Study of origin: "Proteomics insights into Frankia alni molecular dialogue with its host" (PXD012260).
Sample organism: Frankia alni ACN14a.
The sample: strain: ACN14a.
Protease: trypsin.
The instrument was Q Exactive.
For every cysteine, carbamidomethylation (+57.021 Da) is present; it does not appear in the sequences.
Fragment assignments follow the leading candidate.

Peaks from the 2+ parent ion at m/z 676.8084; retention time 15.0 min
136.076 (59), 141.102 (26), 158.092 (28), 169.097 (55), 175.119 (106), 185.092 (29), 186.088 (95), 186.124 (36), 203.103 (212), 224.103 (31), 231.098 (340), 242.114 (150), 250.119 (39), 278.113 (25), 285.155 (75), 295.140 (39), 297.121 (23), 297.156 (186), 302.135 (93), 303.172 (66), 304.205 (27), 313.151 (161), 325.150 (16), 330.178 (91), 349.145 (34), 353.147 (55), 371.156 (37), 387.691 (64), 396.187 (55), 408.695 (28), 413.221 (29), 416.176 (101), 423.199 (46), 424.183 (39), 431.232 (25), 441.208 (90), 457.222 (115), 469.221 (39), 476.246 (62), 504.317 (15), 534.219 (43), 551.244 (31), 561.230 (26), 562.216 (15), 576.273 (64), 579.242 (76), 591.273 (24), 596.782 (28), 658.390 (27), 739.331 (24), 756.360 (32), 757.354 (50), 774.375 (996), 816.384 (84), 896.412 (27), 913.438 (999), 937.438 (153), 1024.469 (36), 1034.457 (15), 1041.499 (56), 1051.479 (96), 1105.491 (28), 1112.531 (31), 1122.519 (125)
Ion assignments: 175.119 y1 +R, 576.273 y5, 774.375 y7 +PT, 387.691 y7++, 937.438 y8 +Y, 469.221 y8++, 1051.479 y9 +N, 1122.519 y10 +A, 231.098 b2 +TE, 302.135 b3 +A, 416.176 b4 +N, 579.242 b5 +Y, 158.092 y1-NH3, 756.360 y7-H2O, 757.354 y7-NH3, 1034.457 y9-NH3, 1105.491 y10-NH3, 561.230 b5-H2O, 562.216 b5-NH3, 203.103 a2, 551.244 a5, 186.088 internal AN, 250.119 internal NY-CO, 278.113 internal NY, 136.076 imm(Y)
Peptide: TEANYPTGSEQR - very strong, 99%
Theoretical neutral mass: 1351.6004 Da
Precursor error: +1.3 ppm
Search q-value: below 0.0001
From protein: DUF4234 domain-containing protein (FRAAL4469, Q0RHB9)
Location: 2-13
Taxon: Frankia alni
Residues whose order the peaks leave open: T1-E2, P6-T7, G8-Q11
Apparently also in the isolation window: SGPAQPPQDATER (2+, m/z 677.32): 242.114 b3, 313.151 b4, 441.208 b5, 476.246 y4, 591.273 y5, 816.384 y7, 913.438 y8, 1041.499 y9, 1112.531 y10